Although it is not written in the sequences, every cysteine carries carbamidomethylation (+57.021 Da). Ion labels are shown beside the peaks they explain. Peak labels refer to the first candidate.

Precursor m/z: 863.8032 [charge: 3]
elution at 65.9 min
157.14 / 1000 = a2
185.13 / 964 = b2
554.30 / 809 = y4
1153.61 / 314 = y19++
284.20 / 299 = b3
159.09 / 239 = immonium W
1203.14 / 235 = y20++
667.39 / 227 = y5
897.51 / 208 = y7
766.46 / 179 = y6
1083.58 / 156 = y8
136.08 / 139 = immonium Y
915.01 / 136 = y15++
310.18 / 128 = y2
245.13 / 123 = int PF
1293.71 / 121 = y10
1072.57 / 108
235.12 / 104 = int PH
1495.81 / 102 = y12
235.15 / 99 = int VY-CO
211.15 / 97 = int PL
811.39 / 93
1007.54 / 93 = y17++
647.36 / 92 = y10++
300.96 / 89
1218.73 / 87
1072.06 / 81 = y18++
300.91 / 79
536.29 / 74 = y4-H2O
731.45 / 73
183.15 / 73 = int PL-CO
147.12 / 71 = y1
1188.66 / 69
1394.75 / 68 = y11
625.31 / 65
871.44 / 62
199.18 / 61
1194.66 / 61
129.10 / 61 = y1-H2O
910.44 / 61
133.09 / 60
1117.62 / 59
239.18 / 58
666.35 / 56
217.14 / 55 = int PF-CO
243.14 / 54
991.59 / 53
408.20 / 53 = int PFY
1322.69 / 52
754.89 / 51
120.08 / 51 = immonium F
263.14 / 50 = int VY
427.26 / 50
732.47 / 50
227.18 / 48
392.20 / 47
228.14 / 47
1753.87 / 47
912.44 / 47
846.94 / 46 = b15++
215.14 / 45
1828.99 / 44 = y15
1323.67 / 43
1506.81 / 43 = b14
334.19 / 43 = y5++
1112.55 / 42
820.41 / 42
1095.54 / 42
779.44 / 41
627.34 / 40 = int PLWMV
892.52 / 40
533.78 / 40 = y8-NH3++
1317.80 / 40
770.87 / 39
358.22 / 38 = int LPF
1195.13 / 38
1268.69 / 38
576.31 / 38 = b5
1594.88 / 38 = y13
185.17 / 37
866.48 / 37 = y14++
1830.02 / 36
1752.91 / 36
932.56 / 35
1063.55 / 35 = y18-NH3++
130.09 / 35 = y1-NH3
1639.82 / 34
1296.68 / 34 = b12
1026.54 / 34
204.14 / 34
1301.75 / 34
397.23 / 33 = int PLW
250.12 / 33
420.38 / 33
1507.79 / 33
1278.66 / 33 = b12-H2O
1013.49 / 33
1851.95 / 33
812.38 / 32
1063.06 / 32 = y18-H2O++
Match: AIVYENAPHVTTPLWMVLPFYK [confident, 99%]
Modifications: none
Calculated monoisotopic mass: 2588.3501 Da
Explained intensity: 73%
Observed mass: 2588.388 Da
Order not fixed by the main ion series: A1-I2, N6-A7, P13-L14, P19-F20
Probably mixed in: EILALADLTLADVGSVK [z=2] - b2 243.14; b4 427.26; y11 1117.62; y12 1188.66; y13 1301.75

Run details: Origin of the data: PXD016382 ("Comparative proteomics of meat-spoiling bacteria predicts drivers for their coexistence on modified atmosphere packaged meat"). Recorded for this sample: material: bacterial cells; medium: meat simulation medium; time: exponential growth phase. The digestion used trypsin. How were the spectra acquired? On Q Exactive HF-X, using HCD.